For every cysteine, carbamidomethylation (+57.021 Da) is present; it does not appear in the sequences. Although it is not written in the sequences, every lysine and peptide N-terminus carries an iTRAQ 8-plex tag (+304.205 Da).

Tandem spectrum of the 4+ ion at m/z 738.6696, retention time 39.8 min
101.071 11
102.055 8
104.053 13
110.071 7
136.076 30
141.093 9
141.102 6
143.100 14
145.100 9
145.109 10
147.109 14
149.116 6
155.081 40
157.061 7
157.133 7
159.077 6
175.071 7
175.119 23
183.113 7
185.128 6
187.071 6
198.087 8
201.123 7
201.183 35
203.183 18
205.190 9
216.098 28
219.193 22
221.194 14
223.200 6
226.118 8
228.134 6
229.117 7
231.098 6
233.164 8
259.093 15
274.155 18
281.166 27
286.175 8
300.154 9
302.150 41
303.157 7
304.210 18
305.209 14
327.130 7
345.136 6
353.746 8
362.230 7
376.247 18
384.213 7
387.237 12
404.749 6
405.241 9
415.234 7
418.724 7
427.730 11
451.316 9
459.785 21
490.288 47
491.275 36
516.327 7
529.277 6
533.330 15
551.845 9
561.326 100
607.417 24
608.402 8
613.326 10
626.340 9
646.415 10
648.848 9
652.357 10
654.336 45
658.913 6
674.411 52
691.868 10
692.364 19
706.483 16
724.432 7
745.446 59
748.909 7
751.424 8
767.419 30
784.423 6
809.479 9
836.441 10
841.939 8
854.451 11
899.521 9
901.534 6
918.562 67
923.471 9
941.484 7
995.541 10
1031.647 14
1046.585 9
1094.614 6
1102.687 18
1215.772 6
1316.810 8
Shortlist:
#1 ANAIAPGFINTEMTLAIPDKVR as its M+1 isotope - 85%
#2 ANAIAPGFIN[Deamidated]TEMTLAIPDKVR - 10%
Elemental formula: C118[13C]14H220N34[15N]2O37S
Calculated monoisotopic mass: 2949.6571 Da
Intensity explained: 44%
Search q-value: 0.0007
Species: Microcystis aeruginosa
Precursor neutral mass: 2950.649 Da (M+1 peak)
Order not shown by the fragments: P6-G7, I9-E12, P18-D19, K20-V21
What each peak is for the leading candidate: 175.12 -> y1 | 706.48 -> y3 | 353.75 -> y3^2 | 918.56 -> y5 | 459.79 -> y5^2 | 1031.65 -> y6 | 516.33 -> y6^2 | 1102.69 -> y7 | 551.85 -> y7^2 | 1215.77 -> y8 | 1316.81 -> y9 | 658.91 -> y9^2 | 724.43 -> y10^2 | 376.25 -> b1 | 490.29 -> b2 | 561.33 -> b3 | 674.41 -> b4 | 745.45 -> b5 | 899.52 -> b7 | 1046.59 -> b8 | 901.53 -> y5-NH3 | 1094.61 -> y17-H2O^2 | 533.33 -> a3 | 646.42 -> a4 | 226.12 -> internal-APG | 286.18 -> internal-TLA | 302.15 -> internal-PGF | 327.13 -> internal-NTE-H2O | 345.14 -> internal-NTE | 415.23 -> internal-PGFI | 529.28 -> internal-PGFIN | 102.06 -> imm. E | 104.05 -> imm. M | 305.21 -> tag ion

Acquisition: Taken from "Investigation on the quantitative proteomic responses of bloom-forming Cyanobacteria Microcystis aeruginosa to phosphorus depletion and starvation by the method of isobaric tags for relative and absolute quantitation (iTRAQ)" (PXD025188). Source organism: Microcystis aeruginosa. Experimental condition: strain: FACHB-905; material: cells; medium: BG-11 with varied phosphorus; time: 7 days; mixed conditions: phosphorus 5.4 mg/L (2 replicates), 0.054 mg/L (3 replicates), 0 mg/L (3 replicates); fraction: SCX fraction 10. The proteins had been digested by trypsin. Which instrument and fragmentation? Q Exactive HF and HCD.